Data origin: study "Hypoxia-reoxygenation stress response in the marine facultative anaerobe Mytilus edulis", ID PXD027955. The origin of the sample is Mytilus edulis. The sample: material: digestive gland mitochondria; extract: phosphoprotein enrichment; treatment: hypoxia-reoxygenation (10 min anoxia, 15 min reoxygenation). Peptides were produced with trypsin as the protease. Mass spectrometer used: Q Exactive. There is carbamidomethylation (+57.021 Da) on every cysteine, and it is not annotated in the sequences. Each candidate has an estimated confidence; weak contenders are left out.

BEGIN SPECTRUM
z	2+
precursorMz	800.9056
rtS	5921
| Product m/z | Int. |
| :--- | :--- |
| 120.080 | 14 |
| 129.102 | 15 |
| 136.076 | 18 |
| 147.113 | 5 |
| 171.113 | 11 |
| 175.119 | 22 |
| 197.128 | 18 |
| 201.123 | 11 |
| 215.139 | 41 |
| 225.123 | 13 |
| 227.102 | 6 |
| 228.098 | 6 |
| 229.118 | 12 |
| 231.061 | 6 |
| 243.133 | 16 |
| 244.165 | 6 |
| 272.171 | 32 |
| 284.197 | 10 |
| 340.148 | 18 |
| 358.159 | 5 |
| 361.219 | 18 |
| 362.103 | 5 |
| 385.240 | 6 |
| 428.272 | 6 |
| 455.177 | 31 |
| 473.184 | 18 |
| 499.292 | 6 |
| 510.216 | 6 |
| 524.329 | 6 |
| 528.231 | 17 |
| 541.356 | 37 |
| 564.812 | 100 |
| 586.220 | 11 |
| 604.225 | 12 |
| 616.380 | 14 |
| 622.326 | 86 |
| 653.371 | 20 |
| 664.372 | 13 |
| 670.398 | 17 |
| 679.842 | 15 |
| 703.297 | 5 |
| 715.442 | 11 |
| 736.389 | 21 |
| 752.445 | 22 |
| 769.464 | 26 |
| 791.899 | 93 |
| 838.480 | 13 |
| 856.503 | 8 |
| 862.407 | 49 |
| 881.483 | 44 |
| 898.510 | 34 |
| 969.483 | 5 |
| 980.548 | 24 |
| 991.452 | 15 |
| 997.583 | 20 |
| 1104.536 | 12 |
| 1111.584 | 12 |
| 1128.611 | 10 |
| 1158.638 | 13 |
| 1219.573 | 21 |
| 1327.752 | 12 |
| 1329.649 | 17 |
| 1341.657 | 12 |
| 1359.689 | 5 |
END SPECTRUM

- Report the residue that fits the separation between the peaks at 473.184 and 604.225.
  Measured gap 131.041 versus residue mass 131.040: a match to methionine (M).

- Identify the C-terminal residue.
  R, that is, arginine.

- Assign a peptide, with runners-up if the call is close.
  ELDDMVEVELRPR
Certainty: 0.99

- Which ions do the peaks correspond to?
  175.119 (y1+); 201.123 (LD-CO internal); 215.139 (a2+); 225.123 (b2-H2O+); 229.118 (LD internal); 231.061 (DD internal); 243.133 (b2+); 272.171 (y2+); 340.148 (b3-H2O+); 358.159 (b3+); 362.103 (DDM internal); 385.240 (y6++); 428.272 (y3+); 455.177 (b4-H2O+); 473.184 (b4+); 499.292 (y8++); 524.329 (y4-NH3+); 541.356 (y4+); 564.812 (y9++); 586.220 (b5-H2O+); 604.225 (b5+); 622.326 (y10++); 653.371 (y5-NH3+); 670.398 (y5+); 679.842 (y11++); 703.297 (b6+); 736.389 (y12++); 752.445 (y6-NH3+); 769.464 (y6+); 791.899 (p-H2O++); 881.483 (y7-NH3+); 898.510 (y7+); 980.548 (y8-NH3+); 997.583 (y8+); 1111.584 (y9-NH3+); 1128.611 (y9+); 1341.657 (y11-NH3+)
Further peaks fit a co-eluting peptide: AVLVDLEPGTMDSVR, charge 2, m/z 801.41; its peaks: 171.113 (b2+); 284.197 (b3+); 361.219 (y3+); 862.407 (y8+); 991.452 (y9+); 1104.536 (y10+)